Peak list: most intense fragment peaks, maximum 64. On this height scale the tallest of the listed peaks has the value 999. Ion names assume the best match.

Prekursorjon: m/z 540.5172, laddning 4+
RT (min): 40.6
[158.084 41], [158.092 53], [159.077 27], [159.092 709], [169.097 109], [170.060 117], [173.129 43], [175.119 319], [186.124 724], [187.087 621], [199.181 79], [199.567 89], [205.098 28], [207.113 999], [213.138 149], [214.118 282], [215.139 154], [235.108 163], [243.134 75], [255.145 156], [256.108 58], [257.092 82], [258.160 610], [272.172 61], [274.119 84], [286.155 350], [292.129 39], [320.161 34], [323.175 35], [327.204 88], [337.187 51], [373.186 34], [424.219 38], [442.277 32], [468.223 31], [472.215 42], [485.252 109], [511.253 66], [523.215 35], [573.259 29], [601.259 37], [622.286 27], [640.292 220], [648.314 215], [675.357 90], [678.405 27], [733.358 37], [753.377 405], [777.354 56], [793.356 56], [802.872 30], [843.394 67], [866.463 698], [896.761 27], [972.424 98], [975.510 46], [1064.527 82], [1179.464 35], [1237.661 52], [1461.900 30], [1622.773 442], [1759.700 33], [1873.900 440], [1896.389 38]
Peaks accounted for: 175.119: y1, 272.172: y2, 442.277: y4, 1237.661: y10, 1873.900: y16, 286.155: b2, 373.186: b3, 573.259: b14(3+), 158.092: y1-NH3, 255.145: y2-NH3, 678.405: y6-NH3, 1064.527: y9-NH3, 1622.773: y14-NH3, 258.160: a2, 274.119: internal-SFG-H2O, 292.129: internal-SFG, 640.292: internal-PC(cam)ERP, 159.092: Imm-W
Candidate peptides:
- VWSFGTEDRPC(cam)ERPVAPR - 90%
Mods: carbamidomethylation on C11
Molecular formula: C94H143N29O28S
Calculated monoisotopic mass: 2158.0378 Da
Precursor mass error: +0.9 ppm
Intensity explained: 37%
Backbone bonds with an ion: 6 of 17
Source protein: FFD domain-containing protein (A0A5K4F8M9)
Position in protein: 45-62
Organism: Schistosoma mansoni
Measured neutral mass: 2158.040 Da

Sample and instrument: The origin of the sample is Schistosoma mansoni. Sample conditions: material: esophageal fragment; time: adult, 45 days after mouse infection. Peptides were generated by digestion with trypsin.